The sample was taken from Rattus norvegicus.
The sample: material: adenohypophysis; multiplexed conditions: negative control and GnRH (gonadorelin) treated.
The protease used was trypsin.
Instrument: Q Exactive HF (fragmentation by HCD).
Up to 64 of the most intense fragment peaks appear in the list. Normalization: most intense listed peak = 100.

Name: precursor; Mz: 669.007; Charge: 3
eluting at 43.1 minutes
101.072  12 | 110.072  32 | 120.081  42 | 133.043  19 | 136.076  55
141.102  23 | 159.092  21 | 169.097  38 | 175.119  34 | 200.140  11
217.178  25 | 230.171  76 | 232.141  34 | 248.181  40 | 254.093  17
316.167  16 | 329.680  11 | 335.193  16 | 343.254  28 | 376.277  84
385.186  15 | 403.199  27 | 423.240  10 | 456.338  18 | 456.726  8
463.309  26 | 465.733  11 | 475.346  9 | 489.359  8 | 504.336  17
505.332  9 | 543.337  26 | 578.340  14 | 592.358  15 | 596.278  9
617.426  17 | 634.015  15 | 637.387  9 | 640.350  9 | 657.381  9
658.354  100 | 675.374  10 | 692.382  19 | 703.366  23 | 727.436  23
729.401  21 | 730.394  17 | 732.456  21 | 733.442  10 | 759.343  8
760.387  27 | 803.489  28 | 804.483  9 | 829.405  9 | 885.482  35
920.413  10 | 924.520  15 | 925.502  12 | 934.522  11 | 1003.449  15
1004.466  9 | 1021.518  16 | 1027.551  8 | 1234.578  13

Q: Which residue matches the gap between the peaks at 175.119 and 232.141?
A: They sit 57.022 apart, and that matches glycine (G) (residue mass 57.021).

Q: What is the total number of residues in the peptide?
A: It has 16 residues.

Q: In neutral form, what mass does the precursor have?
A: M = (m/z − 1.00728) × 3 = 2003.999 Da.

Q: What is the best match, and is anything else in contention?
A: (tmt)-EALC(cam)GC(cam)TVNIPTIDGR [0.99]

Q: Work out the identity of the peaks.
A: 175.119 y1, 232.141 y2, 658.354 y6, 329.680 y6++, 885.482 y8, 543.337 b3, 703.366 b4, 760.387 b5, 920.413 b6, 1234.578 b9, 1003.449 b7-H2O, 675.374 a4, 133.043 imm(C(cam)), 230.171 intact tag

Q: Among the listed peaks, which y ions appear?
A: y1, y2, y6 and y8.

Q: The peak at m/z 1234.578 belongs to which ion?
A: The signal at m/z 1234.578 is annotated b9: the first 9 residues (EALCGCTVN), charge 1+.

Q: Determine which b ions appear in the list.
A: b3, b4, b5, b6 and b9.